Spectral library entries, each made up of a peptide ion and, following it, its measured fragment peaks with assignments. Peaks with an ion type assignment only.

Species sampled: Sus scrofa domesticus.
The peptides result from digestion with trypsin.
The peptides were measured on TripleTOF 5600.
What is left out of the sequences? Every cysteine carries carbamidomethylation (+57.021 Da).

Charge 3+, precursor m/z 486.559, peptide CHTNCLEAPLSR
  110.071   86 immonium H
  236.647   107 y4^2
  245.126   54 y2-NH3
  257.099   53 b4^2
  262.152   76 y2
  298.097   144 b2
  337.111   98 b5^2
  371.147   86 a3
  375.236   98 y3
  458.181   191 b7^2
  472.287   894 y4
  493.693   87 b8^2
  513.190   119 b4
  543.324   760 y5
  654.354   129 y6-H2O
  672.368   1000 y6
  673.217   844 b5
  786.300   268 b6
  915.337   279 b7
  986.385   99 b8
Confidence: 0.99

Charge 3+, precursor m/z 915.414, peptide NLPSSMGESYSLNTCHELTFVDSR
  110.069   151 immonium H
  175.120   103 y1
  200.141   514 a2
  228.135   297 b2
  262.150   1000 y2
  325.188   154 b3
  377.179   148 y3
  476.251   206 y4
  589.231   103 PSSMGE internal
  623.318   180 y5
  724.367   334 y6
  796.384   103 y13^2
  839.712   706 y22^3
  964.944   154 y16^2
  966.486   281 y8
  1057.981   608 y18^2
  1103.566   310 y9
  1123.493   283 y19^2
  1250.557   207 y22-NH3^2
  1263.571   329 y10
  1346.629   53 y11-H2O
  1364.606   306 y11
  1461.630   77 y12-NH3
  1478.673   389 y12
  2420.024   237 y21
  2517.115   886 y22
Confidence: 0.99

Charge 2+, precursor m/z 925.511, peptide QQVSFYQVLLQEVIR
  136.078   127 immonium Y
  240.095   255 b2-NH3
  257.128   127 b2
  439.195   127 FYQ internal
  573.272   255 b5-NH3
  644.367   255 y5
  870.541   1000 y7
  916.516   127 precursor-H2O^2
  1097.657   446 y9
  1260.734   318 y10
  1407.824   131 y11
  1494.854   255 y12
Confidence: 0.99

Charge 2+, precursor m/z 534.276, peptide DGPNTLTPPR
  175.118   44 y1
  270.109   59 b3
  272.172   59 y2
  352.192   100 y3-NH3
  366.142   56 b4-H2O
  369.225   1000 y3
  384.147   70 b4
  439.250   122 y8-H2O^2
  448.254   285 y8^2
  467.182   70 b5-H2O
  470.270   710 y4
  485.197   111 b5
  580.273   85 b6-H2O
  583.362   326 y5
  598.278   111 b6
  666.405   63 y6-H2O
  681.309   147 b7-H2O
  684.399   426 y6
  699.334   207 b7
  781.427   104 y7-NH3
  798.447   193 y7
  878.458   22 y8-NH3
Confidence: 0.99

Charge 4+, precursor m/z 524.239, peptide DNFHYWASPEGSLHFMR
  110.071   187 immonium H
  159.091   89 immonium W
  175.118   60 y1
  199.108   179 PE-CO internal
  227.103   165 PE internal
  230.077   118 b2
  257.141   72 FH-CO internal
  284.124   74 PEG internal
  285.134   197 FH internal
  295.648   111 y4^2
  301.129   92 HY internal
  306.160   137 y2
  350.151   76 YW internal
  371.155   84 SPEG internal
  448.200   102 FHY internal
  453.227   560 y3
  486.210   119 a4
  514.205   266 b4
  573.268   74 y14^3
  590.287   586 y4
  621.300   64 PEGSLH internal
  634.276   60 FHYW internal
  649.275   100 a5
  660.242   87 b5-NH3
  677.267   398 b5
  703.373   226 y5
  790.404   170 y6
  835.350   86 a6
  846.328   76 b6-NH3
  847.424   1000 y7
  863.347   364 b6
  917.363   148 b7-NH3
  934.383   598 b7
  958.455   92 y8-H2O
  976.469   749 y8
  1003.407   158 b8-H2O
  1021.417   155 b8
  1073.518   123 y9
  1160.554   552 y10
  1231.586   130 y11
  1864.868   117 y15
Confidence: 0.99